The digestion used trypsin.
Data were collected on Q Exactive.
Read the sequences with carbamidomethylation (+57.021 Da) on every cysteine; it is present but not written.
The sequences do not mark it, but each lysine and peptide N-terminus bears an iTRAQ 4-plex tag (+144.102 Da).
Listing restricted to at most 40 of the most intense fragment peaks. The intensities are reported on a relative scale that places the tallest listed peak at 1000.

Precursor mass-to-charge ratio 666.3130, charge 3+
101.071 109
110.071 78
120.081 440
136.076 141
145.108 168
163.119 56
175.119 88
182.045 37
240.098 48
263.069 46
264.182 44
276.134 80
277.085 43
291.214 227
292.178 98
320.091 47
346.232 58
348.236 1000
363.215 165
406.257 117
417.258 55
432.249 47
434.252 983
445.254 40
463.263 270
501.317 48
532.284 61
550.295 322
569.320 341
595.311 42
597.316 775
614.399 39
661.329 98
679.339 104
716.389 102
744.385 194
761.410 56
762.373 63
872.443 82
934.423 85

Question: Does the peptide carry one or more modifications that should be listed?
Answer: Yes, this peptide has oxidation on M10.

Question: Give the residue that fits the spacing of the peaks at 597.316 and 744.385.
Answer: The gap equals 147.069 and corresponds to phenylalanine (F), which has a residue mass of 147.068.

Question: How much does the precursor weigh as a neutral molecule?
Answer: Taking the proton mass 1.00728 off the m/z and then multiplying by 3 gives 1995.917 Da.

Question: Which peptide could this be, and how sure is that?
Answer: FAAYFQQGDM[+15.9949]ESNGK
ID confidence: near certain, 99%
Also possible: none found

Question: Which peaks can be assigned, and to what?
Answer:
  348.236 y2
  434.252 b3
  597.316 b4
  120.081 F immonium
  569.320 a4
  291.214 y1
  744.385 b5
  145.108 intact tag
  363.215 b2
  136.076 Y immonium
  406.257 a3
  101.071 Q immonium
  716.389 a5
  661.329 y5-NH3
  292.178 b1
  872.443 b6
  276.134 int. FQ
  532.284 y4-NH3
  320.091 int. GDM[+15.9949]
  263.069 int. DM[+15.9949]
  264.182 a1
  277.085 int. M[+15.9949]E
  445.254 y3-NH3